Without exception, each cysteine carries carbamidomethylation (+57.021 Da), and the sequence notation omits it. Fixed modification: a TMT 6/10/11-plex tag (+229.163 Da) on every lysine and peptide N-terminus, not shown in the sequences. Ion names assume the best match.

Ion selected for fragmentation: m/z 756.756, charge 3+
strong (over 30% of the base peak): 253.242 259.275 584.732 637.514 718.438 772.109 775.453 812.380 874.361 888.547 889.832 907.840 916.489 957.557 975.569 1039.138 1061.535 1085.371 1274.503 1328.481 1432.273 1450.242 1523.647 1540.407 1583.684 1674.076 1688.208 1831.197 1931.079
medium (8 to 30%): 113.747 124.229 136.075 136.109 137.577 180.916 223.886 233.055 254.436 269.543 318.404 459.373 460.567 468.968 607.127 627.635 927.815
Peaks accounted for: {"Y immonium": 136.075, "b4": 718.438, "b5": 775.453, "b6": 888.547, "y6": 916.489, "b7-18": 957.557, "b7": 975.569}
Shortlist:
1. VFLEGISYLTPEQEGK (90%)
Mods: only the fixed ones; Matched intensity: 22%; Cleavages seen: 5 of 15; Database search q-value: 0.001; Source protein: Poly(A)-specific ribonuclease PARN (MGAL_10B000266, A0A8B6DY83); Position in protein: 124-139

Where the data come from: The sample was prepared from Mytilus galloprovincialis. Recorded for this sample: run type: fraction series; material: gills; mixed conditions: control, solvent control (acetone) and TDCPP 10 µg/L at 7 and 28 days; extract: high pH reversed-phase peptide fraction; fraction: fraction 5. The digest was prepared with trypsin. MS/MS acquired on LTQ Orbitrap Elite.